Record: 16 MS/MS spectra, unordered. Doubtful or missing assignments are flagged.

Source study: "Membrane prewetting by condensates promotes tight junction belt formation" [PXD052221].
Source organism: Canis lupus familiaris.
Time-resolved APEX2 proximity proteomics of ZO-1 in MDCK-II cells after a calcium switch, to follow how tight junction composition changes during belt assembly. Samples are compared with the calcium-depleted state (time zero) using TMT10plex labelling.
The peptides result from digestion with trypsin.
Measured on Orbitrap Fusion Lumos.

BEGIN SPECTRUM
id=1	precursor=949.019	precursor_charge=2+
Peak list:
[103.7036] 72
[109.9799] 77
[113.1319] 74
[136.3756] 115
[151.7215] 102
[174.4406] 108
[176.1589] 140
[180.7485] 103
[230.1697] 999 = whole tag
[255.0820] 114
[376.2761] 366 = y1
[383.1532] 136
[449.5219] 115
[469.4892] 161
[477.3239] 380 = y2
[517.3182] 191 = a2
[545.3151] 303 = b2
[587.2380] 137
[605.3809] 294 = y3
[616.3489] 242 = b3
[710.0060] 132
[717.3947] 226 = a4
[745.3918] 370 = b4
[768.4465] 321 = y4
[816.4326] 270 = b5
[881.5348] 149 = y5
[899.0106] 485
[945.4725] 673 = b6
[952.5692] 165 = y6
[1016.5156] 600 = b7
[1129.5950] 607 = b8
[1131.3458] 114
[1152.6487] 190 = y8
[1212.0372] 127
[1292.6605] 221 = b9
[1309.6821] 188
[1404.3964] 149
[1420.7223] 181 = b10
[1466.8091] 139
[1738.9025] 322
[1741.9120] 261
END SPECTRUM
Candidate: [TMT6plex]-SK[Succinyl]AEAEALYQTK[TMT6plex]
ID confidence: 90%

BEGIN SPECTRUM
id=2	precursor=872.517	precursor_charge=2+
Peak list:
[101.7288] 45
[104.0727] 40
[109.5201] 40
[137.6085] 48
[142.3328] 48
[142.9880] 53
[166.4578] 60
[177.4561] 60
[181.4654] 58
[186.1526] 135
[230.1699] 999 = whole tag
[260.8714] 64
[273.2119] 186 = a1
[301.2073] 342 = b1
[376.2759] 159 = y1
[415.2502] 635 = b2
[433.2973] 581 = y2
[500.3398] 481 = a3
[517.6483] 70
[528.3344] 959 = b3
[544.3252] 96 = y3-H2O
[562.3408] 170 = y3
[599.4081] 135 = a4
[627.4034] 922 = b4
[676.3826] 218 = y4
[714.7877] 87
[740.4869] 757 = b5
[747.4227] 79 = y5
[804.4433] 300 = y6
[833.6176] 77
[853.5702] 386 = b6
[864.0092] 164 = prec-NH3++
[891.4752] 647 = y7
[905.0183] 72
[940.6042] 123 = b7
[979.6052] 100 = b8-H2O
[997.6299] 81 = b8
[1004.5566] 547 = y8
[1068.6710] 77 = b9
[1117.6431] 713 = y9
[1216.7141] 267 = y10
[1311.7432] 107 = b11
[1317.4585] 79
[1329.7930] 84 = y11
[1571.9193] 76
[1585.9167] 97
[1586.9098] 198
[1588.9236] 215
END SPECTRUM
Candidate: [TMT6plex]-ANLVLLSGANEGK[TMT6plex]
ID confidence: 90%

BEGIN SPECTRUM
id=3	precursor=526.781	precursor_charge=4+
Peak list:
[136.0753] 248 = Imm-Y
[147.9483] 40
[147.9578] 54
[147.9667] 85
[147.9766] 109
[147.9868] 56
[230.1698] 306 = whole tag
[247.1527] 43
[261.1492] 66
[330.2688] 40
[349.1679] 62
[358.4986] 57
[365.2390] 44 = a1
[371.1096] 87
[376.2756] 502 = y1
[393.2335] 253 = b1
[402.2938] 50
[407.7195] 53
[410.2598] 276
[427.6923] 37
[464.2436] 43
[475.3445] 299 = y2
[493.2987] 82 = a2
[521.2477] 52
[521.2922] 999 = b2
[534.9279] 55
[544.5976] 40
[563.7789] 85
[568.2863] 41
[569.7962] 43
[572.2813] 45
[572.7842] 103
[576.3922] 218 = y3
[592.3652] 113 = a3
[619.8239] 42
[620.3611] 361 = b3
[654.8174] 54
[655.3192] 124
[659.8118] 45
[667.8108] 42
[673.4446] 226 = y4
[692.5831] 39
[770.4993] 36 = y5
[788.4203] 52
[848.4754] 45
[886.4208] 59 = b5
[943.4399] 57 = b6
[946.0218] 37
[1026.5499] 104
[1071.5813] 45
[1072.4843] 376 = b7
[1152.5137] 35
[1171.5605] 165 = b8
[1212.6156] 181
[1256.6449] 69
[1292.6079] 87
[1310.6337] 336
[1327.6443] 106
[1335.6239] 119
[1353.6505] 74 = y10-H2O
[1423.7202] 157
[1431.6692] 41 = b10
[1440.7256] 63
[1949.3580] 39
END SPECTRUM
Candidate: [TMT6plex]-YQVIDGEVYPPTVK[TMT6plex] + a calcium ion in place of two protons (+37.947 Da) (site open)
ID confidence: 90%

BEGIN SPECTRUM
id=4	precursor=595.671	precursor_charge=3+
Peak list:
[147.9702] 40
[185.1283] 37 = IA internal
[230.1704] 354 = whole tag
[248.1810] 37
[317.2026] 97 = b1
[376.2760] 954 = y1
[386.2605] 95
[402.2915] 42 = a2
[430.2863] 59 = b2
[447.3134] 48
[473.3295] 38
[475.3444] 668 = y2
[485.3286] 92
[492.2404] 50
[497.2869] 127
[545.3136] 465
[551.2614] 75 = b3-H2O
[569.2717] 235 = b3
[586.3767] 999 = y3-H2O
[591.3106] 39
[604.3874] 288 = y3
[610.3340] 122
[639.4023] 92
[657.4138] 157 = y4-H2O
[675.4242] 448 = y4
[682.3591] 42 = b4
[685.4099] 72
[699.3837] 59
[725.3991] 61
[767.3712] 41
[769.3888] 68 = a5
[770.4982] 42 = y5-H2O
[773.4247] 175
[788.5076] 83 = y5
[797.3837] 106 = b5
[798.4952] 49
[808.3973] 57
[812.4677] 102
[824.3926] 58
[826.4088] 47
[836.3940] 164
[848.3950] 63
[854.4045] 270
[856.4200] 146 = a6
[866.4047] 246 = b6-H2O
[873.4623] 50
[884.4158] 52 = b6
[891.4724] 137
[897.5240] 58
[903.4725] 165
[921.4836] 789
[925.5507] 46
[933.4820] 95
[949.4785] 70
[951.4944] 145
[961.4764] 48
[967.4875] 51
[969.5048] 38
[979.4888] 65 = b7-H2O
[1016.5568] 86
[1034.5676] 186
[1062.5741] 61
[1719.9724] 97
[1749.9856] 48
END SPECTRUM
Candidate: [TMT6plex]-SLDLDSIIAEVK[TMT6plex] and an aluminium ion in place of three protons (+23.958 Da), position not fixed by the fragments
ID confidence: 90%

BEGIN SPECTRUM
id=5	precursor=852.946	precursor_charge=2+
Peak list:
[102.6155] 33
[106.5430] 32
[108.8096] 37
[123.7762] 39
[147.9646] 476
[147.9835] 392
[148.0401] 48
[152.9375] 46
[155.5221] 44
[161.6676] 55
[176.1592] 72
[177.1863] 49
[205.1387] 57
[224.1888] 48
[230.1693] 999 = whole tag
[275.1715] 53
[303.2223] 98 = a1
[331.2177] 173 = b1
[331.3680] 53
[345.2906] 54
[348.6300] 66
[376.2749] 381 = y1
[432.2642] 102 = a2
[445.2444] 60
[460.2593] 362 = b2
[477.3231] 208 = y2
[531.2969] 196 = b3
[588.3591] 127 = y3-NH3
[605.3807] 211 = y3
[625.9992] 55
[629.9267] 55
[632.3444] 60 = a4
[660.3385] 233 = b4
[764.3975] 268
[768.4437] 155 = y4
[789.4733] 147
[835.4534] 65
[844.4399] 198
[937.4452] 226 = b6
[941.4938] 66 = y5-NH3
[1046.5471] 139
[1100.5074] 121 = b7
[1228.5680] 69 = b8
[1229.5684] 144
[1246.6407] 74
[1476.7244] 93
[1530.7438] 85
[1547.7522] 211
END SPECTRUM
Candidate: [TMT6plex]-TEAESW[Trp->Kynurenin]YQTK[TMT6plex]
ID confidence: 90%

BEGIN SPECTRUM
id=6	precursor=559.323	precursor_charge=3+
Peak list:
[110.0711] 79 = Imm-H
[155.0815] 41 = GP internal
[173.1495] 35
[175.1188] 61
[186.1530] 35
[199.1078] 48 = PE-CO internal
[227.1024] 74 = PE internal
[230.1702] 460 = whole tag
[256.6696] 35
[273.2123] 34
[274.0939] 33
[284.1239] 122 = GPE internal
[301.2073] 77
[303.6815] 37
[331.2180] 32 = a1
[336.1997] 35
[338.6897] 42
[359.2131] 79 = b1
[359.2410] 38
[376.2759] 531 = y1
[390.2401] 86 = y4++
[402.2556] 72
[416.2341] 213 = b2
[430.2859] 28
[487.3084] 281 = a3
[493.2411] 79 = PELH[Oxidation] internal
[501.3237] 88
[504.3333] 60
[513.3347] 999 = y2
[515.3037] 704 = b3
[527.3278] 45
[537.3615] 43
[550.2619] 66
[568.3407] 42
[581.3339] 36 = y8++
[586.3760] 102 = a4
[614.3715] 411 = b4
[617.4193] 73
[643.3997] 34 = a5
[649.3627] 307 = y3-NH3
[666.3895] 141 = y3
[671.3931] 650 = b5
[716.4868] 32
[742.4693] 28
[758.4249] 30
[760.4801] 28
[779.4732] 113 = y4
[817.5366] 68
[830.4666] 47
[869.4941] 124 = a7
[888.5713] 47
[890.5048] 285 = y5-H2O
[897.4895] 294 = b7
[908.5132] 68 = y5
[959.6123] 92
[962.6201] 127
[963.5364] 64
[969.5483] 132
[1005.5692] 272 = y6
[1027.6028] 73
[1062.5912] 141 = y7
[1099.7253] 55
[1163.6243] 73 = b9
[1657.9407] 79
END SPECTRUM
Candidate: [TMT6plex]-EGVVGPELH[Oxidation]HK[TMT6plex]
ID confidence: 90%

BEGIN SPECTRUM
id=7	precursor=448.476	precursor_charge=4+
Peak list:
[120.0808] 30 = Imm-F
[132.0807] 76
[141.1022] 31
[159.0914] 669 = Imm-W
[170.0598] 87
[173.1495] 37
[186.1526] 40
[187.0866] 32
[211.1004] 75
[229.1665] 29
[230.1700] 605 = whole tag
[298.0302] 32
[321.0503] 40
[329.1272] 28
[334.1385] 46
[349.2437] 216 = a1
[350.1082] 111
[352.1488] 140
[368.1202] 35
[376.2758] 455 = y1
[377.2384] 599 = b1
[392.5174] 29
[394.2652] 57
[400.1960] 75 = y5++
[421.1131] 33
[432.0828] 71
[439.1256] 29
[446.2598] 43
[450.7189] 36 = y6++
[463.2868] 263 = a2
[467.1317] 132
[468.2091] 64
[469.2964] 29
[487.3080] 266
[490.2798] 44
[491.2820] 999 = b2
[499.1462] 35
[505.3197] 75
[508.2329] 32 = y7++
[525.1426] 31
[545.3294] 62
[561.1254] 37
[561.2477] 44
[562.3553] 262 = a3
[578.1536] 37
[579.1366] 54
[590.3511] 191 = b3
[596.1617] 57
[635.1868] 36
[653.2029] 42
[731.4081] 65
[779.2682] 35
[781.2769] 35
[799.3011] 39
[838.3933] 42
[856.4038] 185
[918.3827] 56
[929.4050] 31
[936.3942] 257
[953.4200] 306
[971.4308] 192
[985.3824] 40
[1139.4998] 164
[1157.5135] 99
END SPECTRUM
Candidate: [TMT6plex]-FNVWDTAGQEK[TMT6plex] with a calcium ion in place of two protons (+37.947 Da); the site is not settled
ID confidence: 90%

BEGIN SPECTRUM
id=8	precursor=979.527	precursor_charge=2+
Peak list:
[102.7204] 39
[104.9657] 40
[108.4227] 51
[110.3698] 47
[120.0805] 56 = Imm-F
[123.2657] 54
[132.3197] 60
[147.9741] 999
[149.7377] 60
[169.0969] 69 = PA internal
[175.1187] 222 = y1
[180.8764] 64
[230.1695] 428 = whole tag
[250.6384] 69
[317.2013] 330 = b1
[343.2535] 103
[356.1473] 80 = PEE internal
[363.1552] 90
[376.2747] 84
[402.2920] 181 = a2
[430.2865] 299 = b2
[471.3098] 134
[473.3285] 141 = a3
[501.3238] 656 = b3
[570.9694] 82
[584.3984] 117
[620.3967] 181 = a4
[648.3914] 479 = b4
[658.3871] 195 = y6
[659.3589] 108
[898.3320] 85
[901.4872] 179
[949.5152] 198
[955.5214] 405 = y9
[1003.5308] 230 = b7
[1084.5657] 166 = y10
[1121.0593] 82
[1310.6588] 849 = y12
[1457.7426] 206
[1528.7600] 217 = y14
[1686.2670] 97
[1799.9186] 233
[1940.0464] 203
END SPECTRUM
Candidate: [TMT6plex]-SIAFPEEPAEALAVER
ID confidence: 99%

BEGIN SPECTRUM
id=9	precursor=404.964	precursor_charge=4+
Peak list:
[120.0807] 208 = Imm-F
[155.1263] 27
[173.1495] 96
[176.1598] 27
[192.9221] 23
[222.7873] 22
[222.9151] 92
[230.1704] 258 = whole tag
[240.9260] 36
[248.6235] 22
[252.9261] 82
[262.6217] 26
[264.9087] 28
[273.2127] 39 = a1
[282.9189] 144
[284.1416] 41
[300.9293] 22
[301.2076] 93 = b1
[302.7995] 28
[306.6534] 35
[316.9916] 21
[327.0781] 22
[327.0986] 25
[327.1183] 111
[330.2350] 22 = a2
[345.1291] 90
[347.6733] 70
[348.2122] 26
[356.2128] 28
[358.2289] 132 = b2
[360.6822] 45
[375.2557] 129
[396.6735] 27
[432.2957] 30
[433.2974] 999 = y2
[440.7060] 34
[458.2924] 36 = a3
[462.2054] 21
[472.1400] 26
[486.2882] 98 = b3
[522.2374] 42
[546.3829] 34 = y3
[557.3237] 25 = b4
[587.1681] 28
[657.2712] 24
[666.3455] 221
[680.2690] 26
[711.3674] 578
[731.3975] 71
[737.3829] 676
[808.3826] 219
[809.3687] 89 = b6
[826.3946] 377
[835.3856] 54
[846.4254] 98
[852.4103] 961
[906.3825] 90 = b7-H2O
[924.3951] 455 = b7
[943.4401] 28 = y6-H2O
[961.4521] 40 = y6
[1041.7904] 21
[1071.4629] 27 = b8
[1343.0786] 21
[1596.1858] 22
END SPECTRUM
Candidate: [TMT6plex]-AGQAVDDFIGK[TMT6plex], carrying a calcium ion in place of two protons (+37.947 Da) at an undetermined site
ID confidence: 90%

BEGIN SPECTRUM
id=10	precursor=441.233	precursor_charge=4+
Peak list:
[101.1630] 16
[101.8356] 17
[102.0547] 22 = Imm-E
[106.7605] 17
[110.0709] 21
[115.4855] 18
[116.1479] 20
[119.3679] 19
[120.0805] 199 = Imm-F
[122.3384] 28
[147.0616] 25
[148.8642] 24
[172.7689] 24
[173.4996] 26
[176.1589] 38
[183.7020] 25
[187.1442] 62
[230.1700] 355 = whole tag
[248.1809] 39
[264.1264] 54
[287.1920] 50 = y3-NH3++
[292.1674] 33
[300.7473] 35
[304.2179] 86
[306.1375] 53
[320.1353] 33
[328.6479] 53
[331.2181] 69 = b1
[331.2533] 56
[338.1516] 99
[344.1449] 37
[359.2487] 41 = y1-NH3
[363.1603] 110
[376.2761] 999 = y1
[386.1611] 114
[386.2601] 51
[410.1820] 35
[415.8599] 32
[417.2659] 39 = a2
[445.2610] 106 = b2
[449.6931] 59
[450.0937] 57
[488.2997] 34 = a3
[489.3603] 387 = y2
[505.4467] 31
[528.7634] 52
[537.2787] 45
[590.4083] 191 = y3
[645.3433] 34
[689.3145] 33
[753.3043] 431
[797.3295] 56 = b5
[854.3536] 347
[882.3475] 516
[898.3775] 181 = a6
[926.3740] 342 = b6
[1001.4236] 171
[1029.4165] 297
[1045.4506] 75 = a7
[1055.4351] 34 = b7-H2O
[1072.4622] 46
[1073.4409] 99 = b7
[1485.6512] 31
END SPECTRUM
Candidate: [TMT6plex]-TNAENEFVTIK[TMT6plex] with a calcium ion in place of two protons (+37.947 Da); the site is not settled
ID confidence: 90%

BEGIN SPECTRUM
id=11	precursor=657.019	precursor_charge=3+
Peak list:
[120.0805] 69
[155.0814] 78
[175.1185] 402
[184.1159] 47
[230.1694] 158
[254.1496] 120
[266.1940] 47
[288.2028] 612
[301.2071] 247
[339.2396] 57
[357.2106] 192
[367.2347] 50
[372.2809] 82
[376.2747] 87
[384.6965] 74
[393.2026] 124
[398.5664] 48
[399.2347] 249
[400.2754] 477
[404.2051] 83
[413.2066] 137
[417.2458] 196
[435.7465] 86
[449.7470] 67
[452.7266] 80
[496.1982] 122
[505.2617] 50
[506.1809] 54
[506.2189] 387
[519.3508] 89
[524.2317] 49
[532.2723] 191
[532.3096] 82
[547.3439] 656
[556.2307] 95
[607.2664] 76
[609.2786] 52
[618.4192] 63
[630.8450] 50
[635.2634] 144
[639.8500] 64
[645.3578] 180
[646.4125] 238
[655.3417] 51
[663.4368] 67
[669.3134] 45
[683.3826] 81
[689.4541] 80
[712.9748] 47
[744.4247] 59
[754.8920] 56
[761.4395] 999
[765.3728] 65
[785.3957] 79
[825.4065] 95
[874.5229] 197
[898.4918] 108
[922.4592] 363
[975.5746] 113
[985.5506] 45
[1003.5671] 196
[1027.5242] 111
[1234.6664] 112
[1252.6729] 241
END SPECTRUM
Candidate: unidentified

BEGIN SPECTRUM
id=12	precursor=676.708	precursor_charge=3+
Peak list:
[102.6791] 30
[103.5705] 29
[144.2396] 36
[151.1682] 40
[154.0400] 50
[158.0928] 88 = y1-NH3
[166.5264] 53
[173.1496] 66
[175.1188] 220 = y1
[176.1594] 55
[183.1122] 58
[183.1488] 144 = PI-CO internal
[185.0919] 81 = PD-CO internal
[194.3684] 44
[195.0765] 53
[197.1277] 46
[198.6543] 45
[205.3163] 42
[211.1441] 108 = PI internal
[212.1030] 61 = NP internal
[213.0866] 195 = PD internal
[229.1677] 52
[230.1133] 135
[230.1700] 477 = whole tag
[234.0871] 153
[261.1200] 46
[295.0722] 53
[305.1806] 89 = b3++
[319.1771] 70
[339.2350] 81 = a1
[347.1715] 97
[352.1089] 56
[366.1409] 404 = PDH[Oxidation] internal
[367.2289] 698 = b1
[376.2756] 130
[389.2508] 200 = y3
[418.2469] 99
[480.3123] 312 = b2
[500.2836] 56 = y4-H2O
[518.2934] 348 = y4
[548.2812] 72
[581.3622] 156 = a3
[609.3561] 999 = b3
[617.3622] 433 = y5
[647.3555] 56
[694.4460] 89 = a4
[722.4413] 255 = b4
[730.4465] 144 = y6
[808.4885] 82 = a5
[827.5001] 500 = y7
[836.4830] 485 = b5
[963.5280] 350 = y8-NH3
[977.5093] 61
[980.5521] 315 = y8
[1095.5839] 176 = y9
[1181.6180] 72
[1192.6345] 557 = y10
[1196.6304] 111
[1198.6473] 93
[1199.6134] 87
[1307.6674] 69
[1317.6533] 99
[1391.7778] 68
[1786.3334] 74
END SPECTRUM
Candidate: [TMT6plex]-HLEINPDH[Oxidation]PIVETLR
ID confidence: 75%

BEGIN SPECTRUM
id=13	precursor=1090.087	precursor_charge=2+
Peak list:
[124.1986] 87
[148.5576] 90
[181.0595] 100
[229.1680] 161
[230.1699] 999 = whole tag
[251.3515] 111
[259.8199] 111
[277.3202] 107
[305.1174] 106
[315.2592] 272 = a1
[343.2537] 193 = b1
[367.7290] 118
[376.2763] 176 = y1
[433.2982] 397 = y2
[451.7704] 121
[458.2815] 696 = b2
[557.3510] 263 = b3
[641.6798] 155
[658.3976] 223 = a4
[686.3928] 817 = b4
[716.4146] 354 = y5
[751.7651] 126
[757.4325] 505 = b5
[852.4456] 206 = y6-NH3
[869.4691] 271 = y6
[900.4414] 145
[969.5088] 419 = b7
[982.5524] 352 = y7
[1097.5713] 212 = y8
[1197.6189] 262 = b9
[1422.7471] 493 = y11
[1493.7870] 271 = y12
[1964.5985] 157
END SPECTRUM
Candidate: [TMT6plex]-IDVEAPDIDIH[Oxidation]GPEGK[TMT6plex]
ID confidence: 75%

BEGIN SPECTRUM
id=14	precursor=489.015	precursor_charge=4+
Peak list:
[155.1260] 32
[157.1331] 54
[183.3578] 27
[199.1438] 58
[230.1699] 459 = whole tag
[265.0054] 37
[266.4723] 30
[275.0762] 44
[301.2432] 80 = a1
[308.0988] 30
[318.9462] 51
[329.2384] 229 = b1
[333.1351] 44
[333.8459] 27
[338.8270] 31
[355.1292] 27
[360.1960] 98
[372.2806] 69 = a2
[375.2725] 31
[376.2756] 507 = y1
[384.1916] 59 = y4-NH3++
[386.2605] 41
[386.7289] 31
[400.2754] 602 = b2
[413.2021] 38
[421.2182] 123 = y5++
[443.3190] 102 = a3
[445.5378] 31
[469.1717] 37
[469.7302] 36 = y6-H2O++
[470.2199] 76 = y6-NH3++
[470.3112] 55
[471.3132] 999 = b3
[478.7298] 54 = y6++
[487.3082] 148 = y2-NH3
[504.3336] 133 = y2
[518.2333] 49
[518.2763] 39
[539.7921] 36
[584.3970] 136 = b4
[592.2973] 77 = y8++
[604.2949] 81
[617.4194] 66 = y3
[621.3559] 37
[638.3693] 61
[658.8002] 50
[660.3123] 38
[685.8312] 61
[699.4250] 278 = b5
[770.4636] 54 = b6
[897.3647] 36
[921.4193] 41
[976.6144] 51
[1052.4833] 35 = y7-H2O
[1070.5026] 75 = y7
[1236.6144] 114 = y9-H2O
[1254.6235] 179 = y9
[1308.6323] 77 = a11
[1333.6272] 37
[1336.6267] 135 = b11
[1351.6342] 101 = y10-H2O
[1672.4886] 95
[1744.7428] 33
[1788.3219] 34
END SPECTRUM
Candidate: [TMT6plex]-VAAIDALNDGELQK[TMT6plex] plus a calcium ion in place of two protons (+37.947 Da), site not determined
ID confidence: 90%

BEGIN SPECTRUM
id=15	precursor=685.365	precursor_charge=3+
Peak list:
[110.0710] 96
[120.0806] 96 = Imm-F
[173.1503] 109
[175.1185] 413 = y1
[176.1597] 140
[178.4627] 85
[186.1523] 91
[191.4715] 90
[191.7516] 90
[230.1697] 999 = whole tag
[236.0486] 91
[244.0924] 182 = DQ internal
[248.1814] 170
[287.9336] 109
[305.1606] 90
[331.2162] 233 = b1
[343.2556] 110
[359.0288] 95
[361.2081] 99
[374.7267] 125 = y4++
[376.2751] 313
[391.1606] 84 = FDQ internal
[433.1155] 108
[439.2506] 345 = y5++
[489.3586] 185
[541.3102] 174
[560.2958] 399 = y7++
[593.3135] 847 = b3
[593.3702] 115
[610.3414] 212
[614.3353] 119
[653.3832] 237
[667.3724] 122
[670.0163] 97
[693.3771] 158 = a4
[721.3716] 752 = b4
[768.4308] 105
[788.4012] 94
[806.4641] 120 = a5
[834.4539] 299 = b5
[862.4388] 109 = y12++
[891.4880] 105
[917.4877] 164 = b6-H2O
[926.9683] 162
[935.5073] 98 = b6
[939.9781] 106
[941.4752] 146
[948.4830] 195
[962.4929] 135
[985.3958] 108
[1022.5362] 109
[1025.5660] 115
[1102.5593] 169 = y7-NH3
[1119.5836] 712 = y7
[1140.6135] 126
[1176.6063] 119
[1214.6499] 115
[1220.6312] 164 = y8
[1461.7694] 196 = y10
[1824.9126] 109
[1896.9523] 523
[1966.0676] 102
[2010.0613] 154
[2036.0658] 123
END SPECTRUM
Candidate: [TMT6plex]-TFDQLTP[Oxidation]EESK[TMT6plex]ER
ID confidence: 55%

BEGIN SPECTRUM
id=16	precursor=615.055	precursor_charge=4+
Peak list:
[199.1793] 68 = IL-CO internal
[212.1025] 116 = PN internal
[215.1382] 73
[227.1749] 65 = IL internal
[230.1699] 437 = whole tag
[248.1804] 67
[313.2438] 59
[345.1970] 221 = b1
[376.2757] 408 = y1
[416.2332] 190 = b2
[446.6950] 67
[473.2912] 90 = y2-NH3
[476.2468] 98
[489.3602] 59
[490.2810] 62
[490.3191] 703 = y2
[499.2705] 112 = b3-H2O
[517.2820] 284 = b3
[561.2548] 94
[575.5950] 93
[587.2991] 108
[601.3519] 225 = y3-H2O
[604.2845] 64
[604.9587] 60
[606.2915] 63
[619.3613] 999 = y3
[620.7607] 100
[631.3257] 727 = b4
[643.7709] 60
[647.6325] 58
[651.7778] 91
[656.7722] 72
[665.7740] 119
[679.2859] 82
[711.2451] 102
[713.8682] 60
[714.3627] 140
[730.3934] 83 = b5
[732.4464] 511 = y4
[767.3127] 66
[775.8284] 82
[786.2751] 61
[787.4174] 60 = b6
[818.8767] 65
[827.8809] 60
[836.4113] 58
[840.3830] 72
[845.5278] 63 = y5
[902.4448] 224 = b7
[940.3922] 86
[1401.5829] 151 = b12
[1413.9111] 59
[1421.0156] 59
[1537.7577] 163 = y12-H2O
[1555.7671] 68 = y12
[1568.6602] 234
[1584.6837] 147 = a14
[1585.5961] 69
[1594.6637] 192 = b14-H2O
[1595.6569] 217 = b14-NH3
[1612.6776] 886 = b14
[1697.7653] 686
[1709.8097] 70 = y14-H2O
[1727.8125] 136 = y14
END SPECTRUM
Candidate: [TMT6plex]-DATNVGDEGGFAPNILENK[TMT6plex] and a calcium ion in place of two protons (+37.947 Da), position not fixed by the fragments
ID confidence: 90%